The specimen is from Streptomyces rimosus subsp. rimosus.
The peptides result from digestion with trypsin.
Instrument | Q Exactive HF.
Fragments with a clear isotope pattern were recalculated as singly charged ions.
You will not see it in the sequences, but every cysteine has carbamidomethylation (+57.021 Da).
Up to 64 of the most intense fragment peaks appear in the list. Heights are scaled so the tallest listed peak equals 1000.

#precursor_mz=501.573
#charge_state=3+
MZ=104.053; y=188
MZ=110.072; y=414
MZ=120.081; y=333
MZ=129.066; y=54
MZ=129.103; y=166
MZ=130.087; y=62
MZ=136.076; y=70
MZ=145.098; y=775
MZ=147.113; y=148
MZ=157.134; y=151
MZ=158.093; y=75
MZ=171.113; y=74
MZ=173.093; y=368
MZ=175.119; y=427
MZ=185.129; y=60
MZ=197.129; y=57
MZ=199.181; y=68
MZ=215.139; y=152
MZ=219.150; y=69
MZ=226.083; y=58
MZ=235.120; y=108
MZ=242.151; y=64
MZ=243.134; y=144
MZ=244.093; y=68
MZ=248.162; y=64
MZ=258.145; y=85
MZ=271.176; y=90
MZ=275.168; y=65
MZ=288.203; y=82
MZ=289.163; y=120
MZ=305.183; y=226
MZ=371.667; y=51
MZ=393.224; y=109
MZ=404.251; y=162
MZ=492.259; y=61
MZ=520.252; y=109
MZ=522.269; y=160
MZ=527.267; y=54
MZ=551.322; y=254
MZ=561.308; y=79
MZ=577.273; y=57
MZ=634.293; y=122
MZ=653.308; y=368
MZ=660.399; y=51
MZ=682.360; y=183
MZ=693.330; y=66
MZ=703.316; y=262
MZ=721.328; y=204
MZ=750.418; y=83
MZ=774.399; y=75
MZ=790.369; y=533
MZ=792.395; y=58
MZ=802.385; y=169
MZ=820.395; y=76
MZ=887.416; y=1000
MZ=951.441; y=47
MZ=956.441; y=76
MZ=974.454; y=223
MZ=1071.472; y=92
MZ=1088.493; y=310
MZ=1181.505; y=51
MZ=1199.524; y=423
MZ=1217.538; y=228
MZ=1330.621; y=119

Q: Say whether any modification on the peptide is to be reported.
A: Nope.

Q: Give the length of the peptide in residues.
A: Residue count: 13.

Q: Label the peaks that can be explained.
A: y1 +R (175.119) | y3 +AF (393.224) | y4 +E (522.269) | y5 +M (653.308) | y6 +H (790.369) | y7 +P (887.416) | y8 +S (974.454) | y9 +N (1088.493) | y10 +E (1217.538) | y11 +I (1330.621) | b2 +TA (173.093) | y1-NH3 (158.093) | y8-H2O (956.441) | y9-NH3 (1071.472) | y10-H2O (1199.524) | a2 (145.098) | internal AI-CO (157.134) | internal AI (185.129) | internal IE-CO (215.139) | internal EN-H2O (226.083) | internal PH (235.120) | internal IE (243.134) | internal EN (244.093) | imm. M (104.053) | imm. H (110.072) | imm. F (120.081)

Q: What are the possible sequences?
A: TAIENSPHMEAFR
Probability correct: 0.99

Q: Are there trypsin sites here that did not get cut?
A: None.